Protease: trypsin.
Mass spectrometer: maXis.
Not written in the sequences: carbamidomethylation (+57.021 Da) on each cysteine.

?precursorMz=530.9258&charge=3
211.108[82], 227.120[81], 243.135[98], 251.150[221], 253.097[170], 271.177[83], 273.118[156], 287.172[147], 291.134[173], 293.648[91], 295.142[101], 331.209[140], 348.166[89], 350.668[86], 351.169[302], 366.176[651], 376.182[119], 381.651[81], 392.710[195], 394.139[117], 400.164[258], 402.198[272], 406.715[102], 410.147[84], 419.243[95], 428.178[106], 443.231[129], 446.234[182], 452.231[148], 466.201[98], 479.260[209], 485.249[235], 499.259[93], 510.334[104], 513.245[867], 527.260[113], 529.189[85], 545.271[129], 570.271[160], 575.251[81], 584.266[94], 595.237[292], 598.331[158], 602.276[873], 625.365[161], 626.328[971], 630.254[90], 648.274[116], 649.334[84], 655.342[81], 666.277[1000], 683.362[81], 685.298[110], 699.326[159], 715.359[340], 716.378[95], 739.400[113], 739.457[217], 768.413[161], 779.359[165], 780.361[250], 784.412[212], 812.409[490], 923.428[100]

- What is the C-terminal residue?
  Lysine, K.

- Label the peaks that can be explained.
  {"y3 +GM(ox)K": 351.169, "y4 +D": 466.201, "y5 +E": 595.237, "y6 +A": 666.277, "y7 +L": 779.359, "b2 +IH": 251.150, "b3 +D": 366.176, "b4 +F": 513.245, "b5 +L": 626.328, "b6 +W": 812.409, "y3-CH4SO": 287.172, "y4-CH4SO": 402.198, "y6-CH4SO": 602.276, "y7-CH4SO": 715.359, "b3-H2O": 348.166, "a4": 485.249, "a5": 598.331, "a6": 784.412, "internal HDF": 400.164}

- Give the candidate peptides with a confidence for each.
  IHDFLWLAEDGM(ox)K
ID confidence: 99%

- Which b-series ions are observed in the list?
  b2, b3, b4, b5 and b6.

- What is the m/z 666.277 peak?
  The peak at m/z 666.277 is y6: the last 6 residues (AEDGMK), charge 1+.

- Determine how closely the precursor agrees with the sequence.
  That is an error of +0.5 ppm, since the calculated m/z is 530.9255.

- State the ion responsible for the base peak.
  The ion at m/z 666.277 is y6, corresponding to the last 6 residues (AEDGMK), charge 1+.